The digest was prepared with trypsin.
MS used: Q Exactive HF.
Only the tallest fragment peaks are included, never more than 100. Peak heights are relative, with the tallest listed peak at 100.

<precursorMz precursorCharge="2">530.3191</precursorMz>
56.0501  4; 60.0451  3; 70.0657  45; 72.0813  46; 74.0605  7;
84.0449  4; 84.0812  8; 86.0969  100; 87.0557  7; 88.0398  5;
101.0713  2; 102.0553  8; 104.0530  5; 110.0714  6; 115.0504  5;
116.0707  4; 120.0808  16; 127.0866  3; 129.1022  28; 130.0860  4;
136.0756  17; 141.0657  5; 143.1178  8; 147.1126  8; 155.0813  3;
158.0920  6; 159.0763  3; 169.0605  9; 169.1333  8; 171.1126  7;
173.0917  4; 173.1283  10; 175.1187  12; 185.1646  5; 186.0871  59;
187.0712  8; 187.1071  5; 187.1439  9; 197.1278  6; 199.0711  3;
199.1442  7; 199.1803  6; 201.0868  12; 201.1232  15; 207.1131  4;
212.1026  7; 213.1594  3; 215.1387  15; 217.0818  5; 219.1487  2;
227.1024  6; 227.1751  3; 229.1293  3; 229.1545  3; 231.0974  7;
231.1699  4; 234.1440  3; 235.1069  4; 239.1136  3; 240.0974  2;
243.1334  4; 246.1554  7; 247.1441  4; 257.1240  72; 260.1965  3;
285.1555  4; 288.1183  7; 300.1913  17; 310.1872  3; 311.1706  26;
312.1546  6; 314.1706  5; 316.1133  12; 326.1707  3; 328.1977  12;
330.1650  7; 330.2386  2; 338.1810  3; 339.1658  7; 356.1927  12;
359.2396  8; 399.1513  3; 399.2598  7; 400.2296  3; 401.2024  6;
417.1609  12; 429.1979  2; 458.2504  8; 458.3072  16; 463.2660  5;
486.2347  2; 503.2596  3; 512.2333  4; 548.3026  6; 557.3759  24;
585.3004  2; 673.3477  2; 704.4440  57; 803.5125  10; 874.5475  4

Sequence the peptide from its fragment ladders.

Given a precursor m/z of 530.3191 and a charge of 2+, the neutral mass equals 1058.624 Da.

Start at 19.018 (water plus a proton) and follow the y series from the C-terminus:
y1 175.1187: +156.1009 = R
y2 246.1554: +71.0367 = A
y3 359.2396: +113.0842 = L/I
y4 458.3072: +99.0676 = V
y5 557.3759: +99.0687 = V
y6 704.4440: +147.0681 = F
y7 803.5125: +99.0685 = V
y8 874.5475: +71.0350 = A
Subtracting the last y ion from MH+: 185.08 = a gap (could be A + N, or G + Q, in either order)

In the b series, reading runs from the N-terminus and begins at a proton (1.007):
b2 186.0871: +185.0798 = a gap (could be A + N, or G + Q, in either order)
b3 257.1240: +71.0369 = A
b4 356.1927: +99.0687 = V
b5 503.2596: +147.0669 = F

Putting the steps together: (185.0798 Da)AVFVVLAR. This is not a full sequence. L stands for leucine or isoleucine, which have the same mass.

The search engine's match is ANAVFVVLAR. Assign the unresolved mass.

185.0798 Da is AN, whose residues add up to 185.080.
Its calculated mass is 1058.624 Da, and the precursor gives 1058.624.

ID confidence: secure, 99%
Peak identities: immonium L/I = 86.0969; b3 = 257.1240; b2 = 186.0871; y6 = 704.4440; immonium V = 72.0813; y5 = 557.3759; y4 = 458.3072; immonium F = 120.0808; b4 = 356.1927; y1 = 175.1187; a4 = 328.1977; y7 = 803.5125; b2-NH3 = 169.0605; int(AV-CO) = 143.1178; y3 = 359.2396; b4-NH3 = 339.1658; immonium N = 87.0557; y2 = 246.1554; int(VV) = 199.1442; int(AV) = 171.1126; a2 = 158.0920; int(VL-CO) = 185.1646; y8 = 874.5475; int(NAV) = 285.1555; int(VF) = 247.1441; b3-H2O = 239.1136; a3 = 229.1293; int(VL) = 213.1594; b4-H2O = 338.1810; b5 = 503.2596; b5-NH3 = 486.2347; b6-NH3 = 585.3004; b3-NH3 = 240.0974; int(VF-CO) = 219.1487